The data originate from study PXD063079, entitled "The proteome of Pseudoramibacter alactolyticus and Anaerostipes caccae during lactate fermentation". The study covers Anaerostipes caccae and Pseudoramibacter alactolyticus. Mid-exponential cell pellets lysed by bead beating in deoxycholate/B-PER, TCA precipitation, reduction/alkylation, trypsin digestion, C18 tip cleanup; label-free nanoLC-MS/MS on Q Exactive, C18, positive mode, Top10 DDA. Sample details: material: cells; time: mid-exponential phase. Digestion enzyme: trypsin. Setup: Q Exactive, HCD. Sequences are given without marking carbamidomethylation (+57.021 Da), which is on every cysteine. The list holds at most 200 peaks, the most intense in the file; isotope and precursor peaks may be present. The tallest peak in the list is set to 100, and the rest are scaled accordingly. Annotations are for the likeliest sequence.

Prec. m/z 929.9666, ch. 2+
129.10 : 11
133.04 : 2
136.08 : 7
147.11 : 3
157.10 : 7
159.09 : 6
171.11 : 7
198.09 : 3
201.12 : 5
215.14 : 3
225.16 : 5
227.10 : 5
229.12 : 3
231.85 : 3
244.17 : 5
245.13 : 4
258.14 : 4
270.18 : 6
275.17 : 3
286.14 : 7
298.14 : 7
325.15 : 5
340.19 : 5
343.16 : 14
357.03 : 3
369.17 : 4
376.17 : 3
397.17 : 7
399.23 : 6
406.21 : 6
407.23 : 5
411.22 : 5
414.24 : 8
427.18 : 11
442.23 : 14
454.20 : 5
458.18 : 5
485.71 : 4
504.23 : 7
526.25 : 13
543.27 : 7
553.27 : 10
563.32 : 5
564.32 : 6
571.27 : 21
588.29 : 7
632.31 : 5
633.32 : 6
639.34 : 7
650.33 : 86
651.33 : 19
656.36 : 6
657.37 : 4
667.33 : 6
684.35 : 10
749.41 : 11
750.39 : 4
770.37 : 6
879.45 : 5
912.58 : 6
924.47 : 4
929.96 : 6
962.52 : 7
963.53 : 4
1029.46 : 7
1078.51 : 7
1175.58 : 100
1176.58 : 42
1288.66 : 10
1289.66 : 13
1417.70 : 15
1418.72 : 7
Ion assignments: 129.10 is y1-H2O, 147.11 is y1, 157.10 is GV internal, 171.11 is LG internal, 201.12 is DL-CO internal, 229.12 is DL internal, 245.13 is PF internal, 258.14 is a3, 270.18 is LGV internal, 275.17 is y2, 286.14 is b3, 298.14 is PAE internal, 325.15 is b4-H2O, 343.16 is b4, 376.17 is PFM internal, 399.23 is LGVE internal, 406.21 is y3, 411.22 is EIPA internal, 414.24 is a5, 427.18 is PAEE internal, 442.23 is b5, 504.23 is PFMQ internal, 526.25 is PAEEV internal, 543.27 is a6, 553.27 is b6-H2O, 571.27 is b6, 588.29 is y10++, 650.33 is y5, 651.33 is y5 isotope, 656.36 is a7, 657.37 is a7 isotope, 684.35 is b7, 749.41 is y6, 929.96 is p++, 1078.51 is y9, 1175.58 is y10, 1176.58 is y10 isotope, 1288.66 is y11, 1289.66 is y11 isotope, 1417.70 is y12
Best hit: GDLGVEIPAEEVPFMQK
Posterior probability: 0.99
Lower-ranked matches: -
Elemental formula: C83H131N19O27S | Calculated monoisotopic mass: 1857.9183 Da | Mass error: +0.2 ppm | Explained intensity: 77% | Bonds covered: 11 of 16 | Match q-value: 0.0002 | Source protein: Pyruvate kinase (pyk, B0M9Z8) | Taxon: Anaerostipes caccae | Precursor neutral mass: 1857.919 Da | Stretches of unproven order: G1-L3, A9-E11, P13-F14